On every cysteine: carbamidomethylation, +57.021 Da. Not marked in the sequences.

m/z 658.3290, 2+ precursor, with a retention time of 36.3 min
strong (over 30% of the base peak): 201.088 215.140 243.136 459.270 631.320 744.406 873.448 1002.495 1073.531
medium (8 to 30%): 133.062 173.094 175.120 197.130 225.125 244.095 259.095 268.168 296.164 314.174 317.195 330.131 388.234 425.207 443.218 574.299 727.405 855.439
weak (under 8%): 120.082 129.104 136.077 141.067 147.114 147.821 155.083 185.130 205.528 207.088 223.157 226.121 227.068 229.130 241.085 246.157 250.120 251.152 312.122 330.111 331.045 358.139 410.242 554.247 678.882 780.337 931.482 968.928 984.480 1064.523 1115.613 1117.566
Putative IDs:
- ELAEELGDAAAAR: 99%
Theoretical neutral mass: 1314.6416 Da; Error: +1.4 ppm; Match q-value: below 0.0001; Order not fixed by the main ion series: E1-L2
Assignments: int AE-CO = 173.094, y1 = 175.120, int LA = 185.130, int AE = 201.088, a2 = 215.140, b2-H2O = 225.125, y2-NH3 = 229.130, int EE-H2O = 241.085, b2 = 243.136, int GDA = 244.095, y2 = 246.157, int EE = 259.095, b3-H2O = 296.164, int AEE-H2O = 312.122, b3 = 314.174, y3 = 317.195, int AEE = 330.131, y4 = 388.234, b4-H2O = 425.207, b4 = 443.218, y5 = 459.270, b5-H2O = 554.247, y6 = 574.299, y7 = 631.320, y8 = 744.406, y9-H2O = 855.439, y9 = 873.448, y10-H2O = 984.480, y10 = 1002.495, y11 = 1073.531

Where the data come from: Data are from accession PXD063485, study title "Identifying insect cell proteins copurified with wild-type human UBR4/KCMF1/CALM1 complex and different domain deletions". The specimen is from Trichoplusia ni. The sample: strain: High Five cells; material: purified recombinant human UBR4/KCMF1/CALM1 complex with copurified insect proteins; extract: HisTrap affinity and size-exclusion purification. Enzyme used for proteolysis: trypsin. The mass spectrometer used was Orbitrap Exploris 480, with HCD as the fragmentation method.